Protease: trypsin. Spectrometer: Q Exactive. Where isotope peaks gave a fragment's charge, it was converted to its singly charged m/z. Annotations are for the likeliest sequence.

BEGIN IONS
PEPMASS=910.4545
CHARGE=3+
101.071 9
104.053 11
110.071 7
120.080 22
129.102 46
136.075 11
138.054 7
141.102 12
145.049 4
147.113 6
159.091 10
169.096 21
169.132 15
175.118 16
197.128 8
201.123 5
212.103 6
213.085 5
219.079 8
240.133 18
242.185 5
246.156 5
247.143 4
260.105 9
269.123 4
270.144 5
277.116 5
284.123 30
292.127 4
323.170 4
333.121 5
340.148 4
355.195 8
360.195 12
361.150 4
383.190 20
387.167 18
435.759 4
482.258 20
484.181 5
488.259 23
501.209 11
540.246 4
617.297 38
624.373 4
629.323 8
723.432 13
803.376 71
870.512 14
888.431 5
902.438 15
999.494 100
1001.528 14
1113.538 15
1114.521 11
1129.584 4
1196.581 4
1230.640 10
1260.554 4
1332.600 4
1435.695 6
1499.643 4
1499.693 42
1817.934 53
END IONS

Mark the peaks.
175.118 y1, 246.156 y2, 360.195 y3, 488.259 y4, 617.297 y5, 803.376 y6, 902.438 y7, 999.494 y8, 1113.538 y9, 1260.554 y10, 1499.693 y13, 242.185 b2, 624.373 b6, 723.432 b7, 870.512 b8, 435.759 b8 2+, 1001.528 b9, 1129.584 b10, 1230.640 b11, 1196.581 y10-CH4SO, 1435.695 y13-CH4SO, 197.128 b4-NH3 2+, 141.102 int. PA-CO, 169.096 int. PA, 212.103 int. NP, 219.079 int. AM[Oxidation], 240.133 int. PAA, 247.143 int. VF, 260.105 int. MQ, 270.144 int. TPA, 284.123 int. PAD, 333.121 int. AM[Oxidation]N, 361.150 int. MQT, 383.190 int. PADV, 387.167 int. PAAM[Oxidation], 482.258 int. PADVV, 501.209 int. PAAM[Oxidation]N, 629.323 int. PADVVF, 101.071 immonium Q, 104.053 immonium M, 120.080 immonium F, 159.091 immonium W

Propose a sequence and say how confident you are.
KLPADVVFMQTPAAM[Oxidation]NPVWEQNAR
Confidence: 0.99
Alternative assignments: none

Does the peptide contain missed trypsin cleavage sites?
1 (after K1).

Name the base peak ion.
What appears at m/z 999.494 is y8, namely the last 8 residues (PVWEQNAR), charge 1+.

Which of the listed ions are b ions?
b2, b6, b7, b8, b9, b10 and b11.

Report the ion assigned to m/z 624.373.
At m/z 624.373 the ion is b6, which denotes the first 6 residues (KLPADV), charge 1+.